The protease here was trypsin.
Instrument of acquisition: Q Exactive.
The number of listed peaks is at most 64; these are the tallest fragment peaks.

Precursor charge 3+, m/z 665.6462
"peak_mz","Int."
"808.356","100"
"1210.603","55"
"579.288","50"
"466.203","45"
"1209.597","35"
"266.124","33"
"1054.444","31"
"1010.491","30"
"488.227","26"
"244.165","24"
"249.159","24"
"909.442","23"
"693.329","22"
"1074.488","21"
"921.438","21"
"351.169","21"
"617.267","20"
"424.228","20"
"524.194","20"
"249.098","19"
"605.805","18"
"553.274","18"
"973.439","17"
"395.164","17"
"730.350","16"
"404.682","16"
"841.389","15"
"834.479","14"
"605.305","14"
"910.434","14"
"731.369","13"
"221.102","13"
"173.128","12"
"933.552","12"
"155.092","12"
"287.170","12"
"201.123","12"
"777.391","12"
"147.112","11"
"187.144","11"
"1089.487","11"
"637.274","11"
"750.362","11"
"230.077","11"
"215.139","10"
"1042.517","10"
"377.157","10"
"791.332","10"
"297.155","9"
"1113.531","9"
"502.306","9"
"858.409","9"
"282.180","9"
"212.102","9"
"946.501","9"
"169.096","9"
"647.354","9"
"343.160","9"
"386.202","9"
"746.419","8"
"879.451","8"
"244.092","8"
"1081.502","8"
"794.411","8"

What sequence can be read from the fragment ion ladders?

For the precursor at m/z 665.6462 in charge state 3+, the neutral mass is 1993.917 Da.

y series | from C-terminus | start H2O + H+ (19.018):
y1 147.112: +128.094 = K
y3 351.169: +204.057 = a gap that could be G + M(+15.99)
y4 488.227: +137.058 = H
y5 617.267: +129.040 = E
y6 730.350: +113.083 = L/I
y7 858.409: +128.059 = Q
y8 973.439: +115.030 = D
y9 1074.488: +101.049 = T
From the end of the y ladder to the whole peptide (MH+): 920.44 = residues not identified by this step

The b series is read from the N-terminus and starts from a proton (1.007):
b2 266.124: +265.117 = a gap that could be H + Q
b3 395.164: +129.040 = E
b4 466.203: +71.039 = A
b5 579.288: +113.085 = L/I
b6 693.329: +114.041 = N
b7 808.356: +115.027 = D
b8 921.438: +113.082 = L/I

Sequence with mass gaps: (265.117 Da)EALNDLTDQLEH(204.057 Da)K. Any L could be I.

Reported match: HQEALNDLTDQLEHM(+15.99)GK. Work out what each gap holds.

HQ weighs 265.117, for the gap of 265.117.
M(+15.99)G weighs 204.057, for the gap of 204.057.
Whole peptide: calculated 1993.916 Da, measured 1993.917.

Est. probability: 0.99
Ion assignments:
b7	808.356
b5	579.288
b4	466.203
b2	266.124
y9-64	1010.491
y4	488.227
y8-64	909.442
b6	693.329
y9	1074.488
b8	921.438
y3	351.169
y5	617.267
y4-64	424.228
b2-17	249.098
y5-64	553.274
y8	973.439
b3	395.164
y6	730.350
b7^2+	404.682
y7-17	841.389
y3-64	287.170
y1	147.112
int. LT-28	187.144
int. ND	230.077
int. LT	215.139
b3-18	377.157
b7-17	791.332
y7	858.409
int. LND	343.160
int. DQ	244.092
y7-64	794.411